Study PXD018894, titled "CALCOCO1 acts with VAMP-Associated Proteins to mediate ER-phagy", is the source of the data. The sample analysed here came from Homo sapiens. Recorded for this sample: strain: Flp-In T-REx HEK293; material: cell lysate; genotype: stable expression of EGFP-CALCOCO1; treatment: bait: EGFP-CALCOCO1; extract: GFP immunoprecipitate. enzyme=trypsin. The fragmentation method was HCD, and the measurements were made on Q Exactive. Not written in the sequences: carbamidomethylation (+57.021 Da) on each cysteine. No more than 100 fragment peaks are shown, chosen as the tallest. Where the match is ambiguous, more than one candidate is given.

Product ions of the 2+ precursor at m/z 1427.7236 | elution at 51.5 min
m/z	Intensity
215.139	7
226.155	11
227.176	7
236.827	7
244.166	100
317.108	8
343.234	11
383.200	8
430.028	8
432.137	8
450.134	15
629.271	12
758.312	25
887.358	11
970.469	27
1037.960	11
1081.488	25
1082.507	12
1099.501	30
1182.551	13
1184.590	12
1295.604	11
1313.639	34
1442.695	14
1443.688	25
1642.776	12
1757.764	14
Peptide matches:
1) EPRPM[Dioxidation]DELVTLEEADGGSDILLVVPK	35%
Measured neutral mass: 2853.433 Da
Annotation:
* 244.166 = y2
* 343.234 = y3
* 383.200 = b3
* 758.312 = b6
* 887.358 = b7
* 1099.501 = b9
* 1313.639 = b11
* 1442.695 = b12
* 1642.776 = b14
* 1757.764 = b15
* 226.155 = y2-H2O
* 1081.488 = b9-H2O
* 1182.551 = b10-H2O
* 215.139 = int(TL)
* 227.176 = int(IL)
* 317.108 = int(DGGS)
* 629.271 = int(PRPM[Dioxidation]D)